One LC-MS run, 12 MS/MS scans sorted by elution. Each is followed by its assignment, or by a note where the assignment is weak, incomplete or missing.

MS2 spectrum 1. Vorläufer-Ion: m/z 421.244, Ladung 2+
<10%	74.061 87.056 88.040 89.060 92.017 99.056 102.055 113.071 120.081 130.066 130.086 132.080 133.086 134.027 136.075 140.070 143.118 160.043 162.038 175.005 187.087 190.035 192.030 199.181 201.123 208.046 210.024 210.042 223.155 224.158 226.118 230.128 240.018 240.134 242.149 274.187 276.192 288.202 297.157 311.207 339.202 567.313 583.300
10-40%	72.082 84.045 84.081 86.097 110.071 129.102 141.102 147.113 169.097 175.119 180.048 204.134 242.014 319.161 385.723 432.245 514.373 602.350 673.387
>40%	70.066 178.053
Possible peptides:
1. APAGILN(deam)GK	0.99
Chemical formula: C37H64N10O12
Peak assignments: 70.066 immonium P, 84.081 immonium K-NH3, 86.097 immonium L/I, 129.102 y(1)-H2O, 130.086 y(1)-NH3, 141.102 a(2), 147.113 y(1), 169.097 b(2), 204.134 y(2), 226.118 int PAG, 240.134 b(3), 242.149 int AGI, 297.157 b(4), 319.161 y(3), 339.202 int PAGI, 385.723 y(8)++, 432.245 y(4), 567.313 int PAGILN(deam), 602.350 y(6), 673.387 y(7)

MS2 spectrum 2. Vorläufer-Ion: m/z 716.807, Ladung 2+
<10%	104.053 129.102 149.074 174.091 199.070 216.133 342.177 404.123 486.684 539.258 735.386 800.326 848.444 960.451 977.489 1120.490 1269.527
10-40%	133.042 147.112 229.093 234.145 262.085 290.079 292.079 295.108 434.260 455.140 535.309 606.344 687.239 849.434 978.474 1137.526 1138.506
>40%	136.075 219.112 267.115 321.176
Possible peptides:
1. YMC(cam)ENQ(deam)ATISSK	0.95
Chemical formula: C58H93N15O23S2
Peak assignments: 104.053 immonium M, 129.102 y(1)-H2O, 133.042 immonium C(cam), 136.075 immonium Y, 147.112 y(1), 216.133 y(2)-H2O, 234.145 y(2), 262.085 int C(cam)E-CO, 267.115 a(2), 290.079 int C(cam)E, 292.079 int MC(cam), 295.108 b(2), 321.176 y(3), 404.123 int C(cam)EN, 434.260 y(4), 455.140 b(3), 535.309 y(5), 606.344 y(6), 735.386 y(7), 849.434 y(8), 960.451 y(9)-H2O, 978.474 y(9), 1120.490 y(10)-H2O, 1138.506 y(10), 1269.527 y(11)

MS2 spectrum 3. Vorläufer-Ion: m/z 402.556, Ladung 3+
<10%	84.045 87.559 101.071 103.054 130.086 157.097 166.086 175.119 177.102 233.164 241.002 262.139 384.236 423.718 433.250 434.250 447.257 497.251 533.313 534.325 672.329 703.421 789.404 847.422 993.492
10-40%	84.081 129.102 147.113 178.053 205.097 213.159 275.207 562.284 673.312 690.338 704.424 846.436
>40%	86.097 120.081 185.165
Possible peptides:
1. VIFGVQDGDKK	0.99
Chemical formula: C54H88N14O17
Peak assignments: 84.045 immonium Q-NH3, 84.081 immonium K-NH3, 86.097 immonium L/I, 101.071 immonium Q, 120.081 immonium F, 129.102 y(1)-H2O, 130.086 y(1)-NH3, 147.113 y(1), 157.097 int GV, 177.102 int FG-CO, 185.165 a(2), 205.097 int FG, 213.159 b(2), 275.207 y(2), 423.718 y(8)++, 447.257 y(4), 497.251 y(9)++, 562.284 y(5), 672.329 y(6)-H2O, 673.312 y(6)-NH3, 690.338 y(6), 789.404 y(7), 846.436 y(8), 993.492 y(9)

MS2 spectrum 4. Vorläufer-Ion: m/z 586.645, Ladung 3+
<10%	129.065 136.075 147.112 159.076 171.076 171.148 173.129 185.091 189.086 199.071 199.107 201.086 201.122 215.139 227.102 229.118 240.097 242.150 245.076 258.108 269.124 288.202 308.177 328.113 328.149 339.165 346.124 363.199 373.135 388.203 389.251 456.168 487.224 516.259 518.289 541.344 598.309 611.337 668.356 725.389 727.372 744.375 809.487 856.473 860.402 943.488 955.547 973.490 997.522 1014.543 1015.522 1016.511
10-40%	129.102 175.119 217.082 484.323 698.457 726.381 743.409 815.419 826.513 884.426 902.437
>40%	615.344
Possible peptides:
1. KMQQVEASLQPETLR	0.99
Chemical formula: C74H128N22O25S
Peak assignments: 159.076 int AS, 173.129 int SL-CO, 175.119 y(1), 199.107 int PE-CO, 201.086 int EA, 201.122 int SL, 215.139 int TL, 227.102 int PE, 229.118 int VE, 242.150 int LQ, 288.202 y(2), 308.177 y(5)++, 328.149 int PET, 363.199 y(6)-H2O++, 388.203 b(3), 389.251 y(3), 516.259 b(4), 518.289 y(4), 598.309 b(5)-NH3, 615.344 y(5), 725.389 y(6)-H2O, 726.381 y(6)-NH3, 743.409 y(6), 744.375 b(6), 815.419 b(7), 856.473 y(7), 884.426 b(8)-H2O, 902.437 b(8), 997.522 b(9)-H2O, 1014.543 y(9), 1015.522 b(9)

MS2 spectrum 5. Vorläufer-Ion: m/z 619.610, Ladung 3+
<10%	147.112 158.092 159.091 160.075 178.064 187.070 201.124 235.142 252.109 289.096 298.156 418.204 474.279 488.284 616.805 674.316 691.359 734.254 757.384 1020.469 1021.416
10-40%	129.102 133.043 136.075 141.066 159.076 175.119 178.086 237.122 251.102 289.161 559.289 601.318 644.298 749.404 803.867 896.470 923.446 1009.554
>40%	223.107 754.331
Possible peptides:
1. SYVC(cam)DDGFRIPEENR	0.99
Chemical formula: C78H117N23O28S
Peak assignments: 133.043 immonium C(cam), 136.075 immonium Y, 158.092 y(1)-NH3, 175.119 y(1), 223.107 a(2), 251.102 b(2), 289.161 y(2), 418.204 y(3), 474.279 int GFRI, 559.289 y(9)++, 616.805 y(10)++, 644.298 y(5), 674.316 y(11)++, 754.331 y(12)++, 757.384 y(6), 803.867 y(13)++

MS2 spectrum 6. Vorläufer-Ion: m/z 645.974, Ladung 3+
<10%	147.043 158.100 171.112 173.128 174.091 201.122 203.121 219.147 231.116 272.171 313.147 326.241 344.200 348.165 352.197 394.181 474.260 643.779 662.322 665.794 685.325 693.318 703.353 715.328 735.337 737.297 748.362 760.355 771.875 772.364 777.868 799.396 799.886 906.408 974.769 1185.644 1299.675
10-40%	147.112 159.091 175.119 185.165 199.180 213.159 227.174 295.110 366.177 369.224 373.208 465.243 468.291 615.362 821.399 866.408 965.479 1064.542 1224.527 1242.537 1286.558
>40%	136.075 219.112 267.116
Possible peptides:
1. YMVLVPSQLYTETPEK, carrying a calcium ion in place of two protons (+37.947 Da) at an undetermined site	0.40
Peak assignments: 136.075 immonium Y, 147.112 y(1), 267.116 a(2), 295.110 b(2), 313.147 int PSQ, 344.200 int MVL, 373.208 y(3), 394.181 b(3), 474.260 y(4), 665.794 y(11)++, 715.328 y(12)++, 771.875 y(13)++, 821.399 y(14)++

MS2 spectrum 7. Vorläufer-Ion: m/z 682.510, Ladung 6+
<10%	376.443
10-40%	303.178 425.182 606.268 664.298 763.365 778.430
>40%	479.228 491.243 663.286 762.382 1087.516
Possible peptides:
1. YNFVTPLTHMVVTKPEGQEQFQVAEKPVEVGDGMQR isolated at M+1	0.60
Peak assignments: 303.178 y(2), 425.182 b(3), 491.243 y(4), 606.268 y(5), 663.286 y(6), 1087.516 y(10)

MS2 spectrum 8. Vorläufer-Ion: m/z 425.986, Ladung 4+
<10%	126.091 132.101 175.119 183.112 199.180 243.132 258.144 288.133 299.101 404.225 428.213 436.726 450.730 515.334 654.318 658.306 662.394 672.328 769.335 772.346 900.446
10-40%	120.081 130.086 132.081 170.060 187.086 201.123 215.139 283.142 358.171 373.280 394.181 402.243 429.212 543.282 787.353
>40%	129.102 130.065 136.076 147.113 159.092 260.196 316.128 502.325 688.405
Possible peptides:
1. KNN(deam)GKEDLIWEILK	0.85
2. KN(deam)NGKEDLIWEILK	0.10
The peaks do not settle the modification site.
Chemical formula: C77H125N19O24
Peak assignments for the first candidate: 129.102 y(1)-H2O, 130.086 y(1)-NH3, 147.113 y(1), 159.092 immonium W, 215.139 int EI-CO, 243.132 int EI, 258.144 int KE, 260.196 y(2), 288.133 int WE-CO, 316.128 int WE, 358.171 b(3), 373.280 y(3), 394.181 b(7)++, 429.212 int IWE, 450.730 b(8)++, 502.325 y(4), 543.282 b(5), 654.318 b(6)-H2O, 672.328 b(6), 688.405 y(5), 769.335 b(7)-H2O, 787.353 b(7), 900.446 b(8)

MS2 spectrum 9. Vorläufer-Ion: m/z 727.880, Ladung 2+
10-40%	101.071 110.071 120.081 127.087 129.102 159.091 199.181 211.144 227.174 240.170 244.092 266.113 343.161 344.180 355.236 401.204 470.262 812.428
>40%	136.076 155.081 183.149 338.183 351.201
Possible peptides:
1. LIQDVWGIEGPID	0.99
Chemical formula: C67H103N15O21
Peak assignments: 101.071 immonium Q, 159.091 immonium W, 199.181 a(2), 227.174 b(2), 343.161 int QDV, 344.180 y(3), 355.236 b(3), 401.204 y(4), 470.262 b(4), 812.428 b(7)

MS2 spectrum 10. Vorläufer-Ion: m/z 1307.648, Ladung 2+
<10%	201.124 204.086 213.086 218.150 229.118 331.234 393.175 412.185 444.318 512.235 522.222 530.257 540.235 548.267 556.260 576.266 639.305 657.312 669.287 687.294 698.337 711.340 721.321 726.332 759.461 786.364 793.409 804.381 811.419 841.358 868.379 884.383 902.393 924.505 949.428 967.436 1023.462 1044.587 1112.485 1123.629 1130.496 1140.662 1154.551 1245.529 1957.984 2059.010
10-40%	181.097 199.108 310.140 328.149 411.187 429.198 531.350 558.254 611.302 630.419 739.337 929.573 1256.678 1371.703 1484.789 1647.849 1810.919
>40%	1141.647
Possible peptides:
1. VEPTETFYYIDDPN(deam)GLEVSIIAK	0.99
Chemical formula: C120H180N24O41
Peak assignments: 181.097 int PT-H2O, 199.108 int PT, 201.124 a(2), 213.086 int DP, 218.150 y(2), 229.118 b(2), 310.140 int EPT-H2O, 328.149 int EPT, 331.234 y(3), 412.185 int TFY, 429.198 int PTET, 444.318 y(4), 512.235 int PN(deam)GLE, 531.350 y(5), 556.260 b(5), 576.266 int PTETF, 611.302 int PN(deam)GLEV, 630.419 y(6), 639.305 b(6)-H2O, 657.312 b(6), 759.461 y(7), 786.364 b(7)-H2O, 804.381 b(7), 929.573 y(9), 949.428 b(8)-H2O, 967.436 b(8), 1044.587 y(10), 1112.485 b(9)-H2O, 1123.629 y(11)-H2O, 1130.496 b(9), 1141.647 y(11), 1256.678 y(12), 1371.703 y(13), 1484.789 y(14), 1647.849 y(15), 1810.919 y(16), 1957.984 y(17), 2059.010 y(18)

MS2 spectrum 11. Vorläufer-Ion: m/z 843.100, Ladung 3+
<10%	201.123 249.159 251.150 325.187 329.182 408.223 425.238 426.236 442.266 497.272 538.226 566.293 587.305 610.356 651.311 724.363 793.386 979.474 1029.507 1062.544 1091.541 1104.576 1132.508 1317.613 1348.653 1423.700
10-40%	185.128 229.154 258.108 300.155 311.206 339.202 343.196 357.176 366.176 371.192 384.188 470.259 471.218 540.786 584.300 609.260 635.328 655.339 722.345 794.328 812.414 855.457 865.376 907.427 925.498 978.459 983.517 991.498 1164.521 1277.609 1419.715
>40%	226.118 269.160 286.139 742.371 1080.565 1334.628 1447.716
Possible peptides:
1. VADALANAAGHLDDLPGALSALSDLH	0.99
Chemical formula: C109H175N31O38
Peak assignments: 185.128 int AL, 201.123 int LS, 226.118 int PGA, 251.150 y(2)-H2O, 258.108 int ADA, 269.160 y(2), 286.139 b(3), 300.155 int DAL, 329.182 a(4), 339.202 int LPGA, 343.196 int ALSA, 357.176 b(4), 366.176 y(3)-H2O, 371.192 int ADAL, 384.188 y(3), 426.236 int PGALS, 442.266 a(5), 470.259 b(5), 471.218 y(4), 497.272 int PGALSA, 540.786 y(11)++, 566.293 y(5)-H2O, 584.300 y(5), 655.339 b(7), 724.363 b(15)++, 742.371 y(7), 855.457 y(8), 983.517 y(10), 991.498 b(11), 1029.507 y(21)++, 1080.565 y(11), 1104.576 b(12), 1317.613 b(14)-NH3, 1334.628 b(14), 1419.715 a(15), 1423.700 y(14), 1447.716 b(15)

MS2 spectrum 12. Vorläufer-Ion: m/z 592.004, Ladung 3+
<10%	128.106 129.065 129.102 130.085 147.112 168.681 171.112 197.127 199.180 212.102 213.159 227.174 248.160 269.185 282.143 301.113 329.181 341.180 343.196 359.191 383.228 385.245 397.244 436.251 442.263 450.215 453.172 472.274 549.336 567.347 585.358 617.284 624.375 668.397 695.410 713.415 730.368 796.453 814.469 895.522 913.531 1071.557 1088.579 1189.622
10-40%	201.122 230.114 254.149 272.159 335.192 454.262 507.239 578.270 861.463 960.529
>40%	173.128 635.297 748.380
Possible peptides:
1. SIASLLTQVLLGAGDSTK	0.99
Chemical formula: C77H136N20O27
Peak assignments: 129.065 int GA, 129.102 y(1)-H2O, 130.085 y(1)-NH3, 147.112 y(1), 171.112 int LG, 173.128 a(2), 199.180 int LL-CO, 201.122 b(2), 212.102 int TQ-H2O, 213.159 int VL, 227.174 int LL, 230.114 int TQ, 248.160 y(2), 254.149 b(3)-H2O, 272.159 b(3), 301.113 int GAGD, 329.181 int TQV, 335.192 y(3), 341.180 b(4)-H2O, 343.196 int LTQ, 359.191 b(4), 385.245 int IASL, 442.263 int LTQV, 450.215 y(4), 454.262 b(5)-H2O, 472.274 b(5), 507.239 y(5), 567.347 b(6)-H2O, 578.270 y(6), 585.358 b(6), 617.284 y(7)-H2O, 635.297 y(7), 668.397 b(7)-H2O, 730.368 y(8)-H2O, 748.380 y(8), 796.453 b(8)-H2O, 814.469 b(8), 861.463 y(9), 895.522 b(9)-H2O, 913.531 b(9), 960.529 y(10), 1071.557 y(11)-NH3

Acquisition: Protease for the digest: trypsin. MS used: Q Exactive Plus.